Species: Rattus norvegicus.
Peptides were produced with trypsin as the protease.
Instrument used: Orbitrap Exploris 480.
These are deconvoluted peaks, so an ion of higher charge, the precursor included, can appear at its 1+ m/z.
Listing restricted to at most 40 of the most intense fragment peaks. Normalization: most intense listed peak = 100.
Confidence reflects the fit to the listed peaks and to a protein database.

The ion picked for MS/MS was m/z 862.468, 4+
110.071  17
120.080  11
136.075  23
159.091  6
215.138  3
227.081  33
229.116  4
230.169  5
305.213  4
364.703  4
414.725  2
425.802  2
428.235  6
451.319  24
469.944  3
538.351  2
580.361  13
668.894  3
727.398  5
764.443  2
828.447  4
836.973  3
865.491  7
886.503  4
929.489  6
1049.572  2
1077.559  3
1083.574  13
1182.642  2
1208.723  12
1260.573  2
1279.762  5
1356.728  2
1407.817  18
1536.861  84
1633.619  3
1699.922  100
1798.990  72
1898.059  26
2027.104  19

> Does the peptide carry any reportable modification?
Reportable modification: yes; a TMTpro tag on the N-terminus, a TMTpro tag on K2, oxidation on M21 and a TMTpro tag on K23.

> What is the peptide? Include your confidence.
[+304.2071]-IK[+304.2071]WGDAGAEYVVESTGVFTTM[+15.9949]EK[+304.2071] [99%]

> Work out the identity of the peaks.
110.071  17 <?>
120.080  11 <immonium F>
136.075  23 <immonium Y>
159.091  6 <immonium W>
215.138  3 <?>
227.081  33 <?>
229.116  4 <VE internal>
230.169  5 <?>
305.213  4 <cleaved tag>
364.703  4 <?>
414.725  2 <y4^2+>
425.802  2 <b2^2+>
428.235  6 <?>
451.319  24 <y1>
469.944  3 <?>
538.351  2 <b4-H2O^2+>
580.361  13 <y2>
668.894  3 <b7^2+>
727.398  5 <y3>
764.443  2 <y4-CH4SO>
828.447  4 <y4>
836.973  3 <?>
865.491  7 <y5-CH4SO>
886.503  4 <?>
929.489  6 <y5>
1049.572  2 <?>
1077.559  3 <?>
1083.574  13 <?>
1182.642  2 <?>
1208.723  12 <b5>
1260.573  2 <?>
1279.762  5 <b6>
1356.728  2 <y10-CH4SO>
1407.817  18 <b8>
1536.861  84 <b9>
1633.619  3 <?>
1699.922  100 <b10>
1798.990  72 <b11>
1898.059  26 <b12>
2027.104  19 <b13>

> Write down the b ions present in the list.
b2, b5, b6, b7, b8, b9, b10, b11, b12 and b13.

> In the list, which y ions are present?
y1, y2, y3, y4 and y5.